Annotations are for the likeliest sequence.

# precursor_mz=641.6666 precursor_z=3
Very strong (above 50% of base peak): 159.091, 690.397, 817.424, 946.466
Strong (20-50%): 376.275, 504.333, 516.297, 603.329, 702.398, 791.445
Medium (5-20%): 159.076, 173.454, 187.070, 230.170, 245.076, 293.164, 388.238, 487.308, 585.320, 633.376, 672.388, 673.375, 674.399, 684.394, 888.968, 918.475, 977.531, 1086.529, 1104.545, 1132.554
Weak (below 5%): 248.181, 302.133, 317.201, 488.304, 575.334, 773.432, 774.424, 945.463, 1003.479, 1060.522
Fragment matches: 159.076: int. TG | 159.091: immonium W | 187.070: int. GE | 230.170: tag ion | 245.076: int. DE | 302.133: int. SVD | 317.201: b1 | 376.275: y1 | 388.238: b2 | 487.308: y2-NH3 | 488.304: a3 | 504.333: y2 | 516.297: b3 | 575.334: a4 | 585.320: b4-H2O | 603.329: b4 | 633.376: y3 | 672.388: y4-H2O | 673.375: y4-NH3 | 674.399: a5 | 690.397: y4 | 702.398: b5 | 773.432: y5-H2O | 774.424: y5-NH3 | 791.445: y5 | 817.424: b6 | 918.475: a7 | 946.466: b7 | 977.531: y6 | 1104.545: a8 | 1132.554: b8
Sequences that fit:
- (tmt)-SAQSVDEWTGEQK(tmt), probability 0.99
Modifications: a TMT 6/10/11-plex tag on the N-terminus and a TMT 6/10/11-plex tag on K13
Calculated mass: 1921.9787 Da
Explained intensity: 94%
Backbone bonds with an ion: 12 of 12
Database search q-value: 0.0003
Source protein: Fe-S cluster assembly factor HCF101, chloroplastic (HCF101, Q6STH5)
Position in protein: 463-475
Organism: Arabidopsis thaliana
Order not shown by the fragments: none

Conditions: The sample was prepared from Arabidopsis thaliana. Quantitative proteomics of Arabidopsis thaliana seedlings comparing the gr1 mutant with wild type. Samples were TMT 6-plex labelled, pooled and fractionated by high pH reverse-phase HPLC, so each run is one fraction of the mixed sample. Sample conditions: material: seedling. Proteolysis: trypsin. Precursors were fragmented using HCD; instrument: Q Exactive.